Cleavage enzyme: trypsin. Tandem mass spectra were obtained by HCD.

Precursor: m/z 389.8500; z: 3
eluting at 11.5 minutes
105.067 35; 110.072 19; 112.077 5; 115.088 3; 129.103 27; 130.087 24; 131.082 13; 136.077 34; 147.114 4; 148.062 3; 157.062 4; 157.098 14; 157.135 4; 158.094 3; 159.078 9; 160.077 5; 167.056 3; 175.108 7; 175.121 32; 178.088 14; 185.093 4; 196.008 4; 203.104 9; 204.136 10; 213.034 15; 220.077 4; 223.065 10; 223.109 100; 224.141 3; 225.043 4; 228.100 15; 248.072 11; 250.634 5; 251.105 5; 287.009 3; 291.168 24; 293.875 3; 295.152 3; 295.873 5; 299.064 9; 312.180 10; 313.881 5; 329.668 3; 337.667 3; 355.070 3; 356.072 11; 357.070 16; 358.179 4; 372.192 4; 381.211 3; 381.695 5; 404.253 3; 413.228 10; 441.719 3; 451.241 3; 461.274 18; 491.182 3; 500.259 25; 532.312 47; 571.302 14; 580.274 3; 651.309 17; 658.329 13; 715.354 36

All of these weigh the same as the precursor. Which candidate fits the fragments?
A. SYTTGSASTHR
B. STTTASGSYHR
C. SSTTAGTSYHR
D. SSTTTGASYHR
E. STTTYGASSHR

SYTTGSASTHR, option A. Ion matches (b and y): 11 for A, 2 for B, 2 for C, 2 for D and 2 for E.

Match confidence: 90%
Fragment assignments: 110.072 is Imm-H; 131.082 is int. TG-CO; 136.077 is Imm-Y; 158.094 is y1-NH3; 159.078 is int. TG; 175.108 is int. TT-CO; 175.121 is y1; 185.093 is int. TT-H2O; 203.104 is int. TT; 223.109 is a2; 250.634 is y4++; 251.105 is b2; 295.152 is y2-NH3; 312.180 is y2; 329.668 is y6++; 358.179 is y7++; 413.228 is y3; 500.259 is y4; 571.302 is y5; 658.329 is y6; 715.354 is y7